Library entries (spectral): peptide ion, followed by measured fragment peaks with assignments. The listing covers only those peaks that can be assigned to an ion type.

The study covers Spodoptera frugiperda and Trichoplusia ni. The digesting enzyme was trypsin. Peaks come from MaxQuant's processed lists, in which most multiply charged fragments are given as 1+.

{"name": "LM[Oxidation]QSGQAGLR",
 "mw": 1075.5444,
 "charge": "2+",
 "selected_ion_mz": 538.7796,
 "ions": [[197.1291,4,"b2-CH4SO"],[261.1268,18,"b2"],[345.2227,4,"y3"],[399.7129,7,"y8-H2O++"],[482.2401,6,"y9++"],[506.7821,20,"p-CH4SO++"],[601.3453,20,"y6"],[688.3769,47,"y7"],[798.4218,4,"y8-H2O"],[799.4073,21,"y8-NH3"],[816.4328,100,"y8"]]}
Confidence: 99%

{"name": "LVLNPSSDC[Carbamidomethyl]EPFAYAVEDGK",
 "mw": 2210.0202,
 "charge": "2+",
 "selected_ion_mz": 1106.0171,
 "ions": [[185.1648,52,"a2"],[204.1340,9,"y2"],[213.1598,52,"b2"],[228.1338,26,"internal-LN"],[319.1613,20,"y3"],[326.2457,6,"b3"],[327.2042,5,"internal-VLN"],[387.1508,15,"internal-PSSD"],[430.1922,7,"y4-H2O"],[440.2872,8,"b4"],[448.2040,30,"y4"],[547.2747,21,"y5"],[618.3091,39,"y6"],[676.2264,16,"internal-PSSDC[Carbamidomethyl]E"],[781.3751,38,"y7"],[852.4201,15,"y8"],[886.3907,20,"y16++"],[1096.5381,100,"y10"],[1225.5592,8,"y11"],[1385.6115,14,"y12"],[1587.6681,26,"y14"],[1674.6735,14,"y15"],[1771.7710,31,"y16"]]}
Confidence: 99%

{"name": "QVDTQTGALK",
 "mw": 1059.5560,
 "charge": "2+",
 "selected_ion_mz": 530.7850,
 "ions": [[129.1023,8,"y1-H2O"],[130.0860,5,"y1-NH3"],[147.1133,18,"y1"],[189.0872,3,"internal-DT-CO"],[199.0725,2,"internal-DT-H2O"],[200.1396,34,"a2"],[210.1232,3,"b2-H2O"],[211.1078,10,"b2-NH3"],[217.0807,2,"internal-DT"],[228.1347,8,"b2"],[230.1142,11,"internal-TQ"],[260.1969,12,"y2"],[325.1502,4,"b3-H2O"],[326.1359,4,"b3-NH3"],[331.2332,3,"y3"],[388.2559,18,"y4"],[427.1844,4,"b4-NH3"],[489.3028,31,"y5"],[600.3365,10,"y6-NH3"],[617.3629,17,"y6"],[712.3280,5,"b7-H2O"],[718.4092,20,"y7"],[783.3689,17,"b8-H2O"],[784.3531,3,"b8-NH3"],[833.4310,100,"y8"],[896.4470,4,"b9-H2O"],[932.5037,9,"y9"]]}
Confidence: 99%

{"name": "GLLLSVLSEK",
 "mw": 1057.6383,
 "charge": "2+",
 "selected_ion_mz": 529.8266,
 "ions": [[129.1020,5,"y1-H2O"],[143.1183,44,"a2"],[147.1124,5,"y1"],[171.1133,23,"b2"],[199.1808,15,"internal-LL-CO"],[201.1223,4,"internal-LS"],[227.1751,5,"internal-LL"],[284.1966,33,"b3"],[363.1886,28,"y3"],[476.2729,17,"y4"],[575.3422,10,"y5"],[662.3734,100,"y6"],[775.4589,94,"y7"],[888.5405,46,"y8"]]}
Confidence: 99%

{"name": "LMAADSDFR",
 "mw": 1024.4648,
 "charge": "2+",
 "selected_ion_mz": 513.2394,
 "ions": [[120.0808,2,"F immonium"],[175.0899,2,"internal-MA-CO"],[175.1189,2,"y1"],[203.0849,2,"internal-MA"],[217.1372,39,"a2"],[245.1324,17,"b2"],[316.1676,4,"b3"],[322.1875,29,"y2"],[524.2465,13,"y4"],[639.2729,13,"y5"],[710.3110,22,"y6"],[781.3483,100,"y7"],[912.3892,20,"y8"]]}
Confidence: 99%